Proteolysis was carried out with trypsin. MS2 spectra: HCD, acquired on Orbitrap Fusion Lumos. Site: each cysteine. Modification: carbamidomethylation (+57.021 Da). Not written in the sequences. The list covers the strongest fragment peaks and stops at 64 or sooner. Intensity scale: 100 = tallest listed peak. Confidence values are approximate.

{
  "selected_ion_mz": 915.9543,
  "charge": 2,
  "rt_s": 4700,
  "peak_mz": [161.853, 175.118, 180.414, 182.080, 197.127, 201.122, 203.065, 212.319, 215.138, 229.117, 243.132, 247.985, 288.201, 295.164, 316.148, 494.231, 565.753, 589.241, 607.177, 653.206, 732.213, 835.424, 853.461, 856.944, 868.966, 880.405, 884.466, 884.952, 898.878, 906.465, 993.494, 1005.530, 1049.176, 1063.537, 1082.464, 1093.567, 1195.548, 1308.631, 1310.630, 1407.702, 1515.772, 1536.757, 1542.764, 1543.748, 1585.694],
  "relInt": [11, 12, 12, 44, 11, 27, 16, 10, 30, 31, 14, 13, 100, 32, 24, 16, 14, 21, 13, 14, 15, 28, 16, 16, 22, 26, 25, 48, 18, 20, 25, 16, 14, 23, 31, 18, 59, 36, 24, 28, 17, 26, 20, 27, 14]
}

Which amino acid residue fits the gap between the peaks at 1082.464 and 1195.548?
Peak-to-peak difference 113.084; matches leucine or isoleucine (L/I), residue mass 113.084.

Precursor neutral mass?
The neutral mass is 1829.894 Da, from (m/z − 1.00728) × 2.

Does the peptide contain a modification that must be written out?
No reportable modification.

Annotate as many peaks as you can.
y1 = 182.080; y2 = 295.164; y13 = 1515.772; b2 = 203.065; b3 = 316.148; b6 = 589.241; b10 = 1082.464; b11 = 1195.548; b12 = 1308.631; b13 = 1407.702; b14 = 1536.757; int INEH = 494.231

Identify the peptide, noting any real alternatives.
* SDLSADINEHLIVELY: 0.99

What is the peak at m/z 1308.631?
For m/z 1308.631, the assignment is b12: the first 12 residues (SDLSADINEHLI), charge 1+.

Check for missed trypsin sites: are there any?
No, none.

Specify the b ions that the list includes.
b2, b3, b6, b10, b11, b12, b13 and b14.

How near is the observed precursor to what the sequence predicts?
Calc. m/z 915.9596, error -5.8 ppm.